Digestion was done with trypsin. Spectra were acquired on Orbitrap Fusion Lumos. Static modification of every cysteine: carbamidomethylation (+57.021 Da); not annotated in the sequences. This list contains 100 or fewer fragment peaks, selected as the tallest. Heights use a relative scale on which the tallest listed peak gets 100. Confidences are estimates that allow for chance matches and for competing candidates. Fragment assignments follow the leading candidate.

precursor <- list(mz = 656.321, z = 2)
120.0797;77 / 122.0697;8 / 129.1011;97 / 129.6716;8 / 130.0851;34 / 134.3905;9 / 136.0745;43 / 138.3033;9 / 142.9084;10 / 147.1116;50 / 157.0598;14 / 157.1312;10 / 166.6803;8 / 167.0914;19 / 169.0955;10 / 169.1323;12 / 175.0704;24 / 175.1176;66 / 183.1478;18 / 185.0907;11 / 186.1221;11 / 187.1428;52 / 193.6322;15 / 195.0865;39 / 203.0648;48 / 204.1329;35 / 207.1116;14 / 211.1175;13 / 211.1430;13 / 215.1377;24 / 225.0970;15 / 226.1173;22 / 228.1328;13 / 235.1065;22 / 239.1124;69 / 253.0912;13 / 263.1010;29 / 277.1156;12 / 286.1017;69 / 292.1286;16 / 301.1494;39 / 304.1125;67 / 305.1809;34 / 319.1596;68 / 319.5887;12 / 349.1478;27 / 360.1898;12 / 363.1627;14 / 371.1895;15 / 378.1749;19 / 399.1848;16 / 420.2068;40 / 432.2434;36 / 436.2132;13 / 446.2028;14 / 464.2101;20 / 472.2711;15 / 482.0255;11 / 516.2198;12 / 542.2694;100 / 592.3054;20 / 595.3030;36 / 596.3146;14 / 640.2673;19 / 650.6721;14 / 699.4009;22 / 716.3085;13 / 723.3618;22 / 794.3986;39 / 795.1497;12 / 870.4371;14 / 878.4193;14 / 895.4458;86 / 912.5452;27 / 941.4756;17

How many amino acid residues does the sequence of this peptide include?
12 residues.

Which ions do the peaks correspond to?
129.10 -> y1-H2O | 895.45 -> y8 | 286.10 -> b3-H2O | 319.16 -> y3 | 304.11 -> b3 | 147.11 -> y1 | 203.06 -> b2 | 136.07 -> imm. Y | 794.40 -> y7 | 301.15 -> y3-H2O | 595.30 -> y5 | 432.24 -> y4 | 204.13 -> y2 | 130.09 -> y1-NH3 | 175.07 -> a2 | 723.36 -> y6 | 464.21 -> int(TAQY) | 399.18 -> b4-H2O | 878.42 -> y8-NH3 | 363.16 -> int(AQY) | 186.12 -> y2-H2O

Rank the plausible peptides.
1. SDTITAQYLN(deam)GK (secure, 99%)